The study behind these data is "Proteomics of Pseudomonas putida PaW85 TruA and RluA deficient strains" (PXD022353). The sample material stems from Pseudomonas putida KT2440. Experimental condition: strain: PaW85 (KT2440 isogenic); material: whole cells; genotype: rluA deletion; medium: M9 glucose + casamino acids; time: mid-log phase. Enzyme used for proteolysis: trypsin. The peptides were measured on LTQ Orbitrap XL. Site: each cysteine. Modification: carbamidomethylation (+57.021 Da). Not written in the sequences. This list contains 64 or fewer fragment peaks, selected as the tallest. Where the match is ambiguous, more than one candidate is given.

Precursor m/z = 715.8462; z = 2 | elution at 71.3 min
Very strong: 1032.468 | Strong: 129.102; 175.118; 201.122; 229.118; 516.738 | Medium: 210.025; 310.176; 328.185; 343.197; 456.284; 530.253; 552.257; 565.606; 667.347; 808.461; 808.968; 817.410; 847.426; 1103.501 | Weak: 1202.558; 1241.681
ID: EVVAPYNQPEER [90%]
Elemental formula: C62H95N17O22; Theoretical neutral mass: 1429.6838 Da; Error: -4.1 ppm; Share of listed intensity explained: 69%; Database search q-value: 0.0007; Source protein: histidine kinase (envZ, Q88R86); Protein's organism: Pseudomonas putida; Precursor neutral mass: 1429.678 Da
Peak annotations:
ion	m/z
y1	175.118
a2	201.122
b2	229.118
b3-H2O	310.176
b3	328.185
y8^2	516.738
y4	530.253
y9^2	552.257
y8	1032.468
y9	1103.501